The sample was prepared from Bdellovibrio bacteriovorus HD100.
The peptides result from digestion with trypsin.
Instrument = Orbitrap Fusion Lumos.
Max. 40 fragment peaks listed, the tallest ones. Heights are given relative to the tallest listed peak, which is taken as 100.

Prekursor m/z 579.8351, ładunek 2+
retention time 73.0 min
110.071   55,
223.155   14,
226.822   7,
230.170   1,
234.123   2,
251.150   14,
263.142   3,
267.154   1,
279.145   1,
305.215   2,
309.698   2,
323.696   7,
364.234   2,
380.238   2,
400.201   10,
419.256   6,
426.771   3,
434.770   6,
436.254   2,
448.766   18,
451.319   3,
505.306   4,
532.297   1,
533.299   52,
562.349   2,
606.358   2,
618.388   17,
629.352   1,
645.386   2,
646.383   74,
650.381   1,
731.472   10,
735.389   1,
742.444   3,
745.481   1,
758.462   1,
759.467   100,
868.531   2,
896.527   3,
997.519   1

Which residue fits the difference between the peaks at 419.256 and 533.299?
The two peaks differ by 114.043; this matches asparagine (N), residue mass 114.043.

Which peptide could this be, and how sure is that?
(tmtpro)-NNLLHIM, secure

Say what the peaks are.
* 759.467 = b(4)
* 646.383 = b(3)
* 110.071 = immonium H
* 533.299 = b(2)
* 448.766 = b(5)^2
* 618.388 = a(3)
* 251.150 = internal LH
* 223.155 = internal LH-CO
* 731.472 = a(4)
* 400.201 = y(3)
* 419.256 = b(1)
* 505.306 = b(6)^2
* 263.142 = y(2)
* 896.527 = b(5)
* 742.444 = b(4)-NH3
* 305.215 = whole tag
* 364.234 = internal LLH
* 868.531 = a(5)
* 629.352 = b(3)-NH3

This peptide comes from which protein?
Putative formiminoglutamase (Bd1603, Q6MMM4), residues 279 to 285.